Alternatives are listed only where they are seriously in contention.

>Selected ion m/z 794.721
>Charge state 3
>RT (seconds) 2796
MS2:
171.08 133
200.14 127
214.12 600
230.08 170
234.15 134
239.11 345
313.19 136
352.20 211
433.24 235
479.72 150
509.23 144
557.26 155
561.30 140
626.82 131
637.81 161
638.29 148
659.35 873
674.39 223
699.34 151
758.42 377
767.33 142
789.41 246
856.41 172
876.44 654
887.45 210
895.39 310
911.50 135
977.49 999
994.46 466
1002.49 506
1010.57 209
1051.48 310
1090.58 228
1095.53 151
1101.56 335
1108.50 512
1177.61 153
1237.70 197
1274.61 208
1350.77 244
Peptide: NN[Deamidated]ATVHEQVGGPSLTSDLQAQSK (55%); or N[Deamidated]NATVHEQVGGPSLTSDLQAQSK (45%)
Same sequence; the site is what is uncertain.
Protein's organism: Homo sapiens
Precursor neutral mass: 2381.141 Da
Assignments for the leading candidate: 214.12 [int(VGG)] | 230.08 [b2] | 234.15 [y2] | 313.19 [int(LQA)] | 433.24 [y4] | 561.30 [y5] | 638.29 [b6] | 674.39 [y6] | 767.33 [b7] | 789.41 [y7] | 876.44 [y8] | 895.39 [b8] | 977.49 [y9] | 994.46 [b9] | 1051.48 [b10] | 1090.58 [y10] | 1108.50 [b11] | 1177.61 [y11]

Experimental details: The material is from Homo sapiens. Recorded for this sample: material: lung tissue; clinical group: lung adenocarcinoma tumor; method: nanoLC-MS/MS, Q Exactive Plus, data-dependent, label-free. The enzyme used for digestion was trypsin. Ions fragmented via HCD.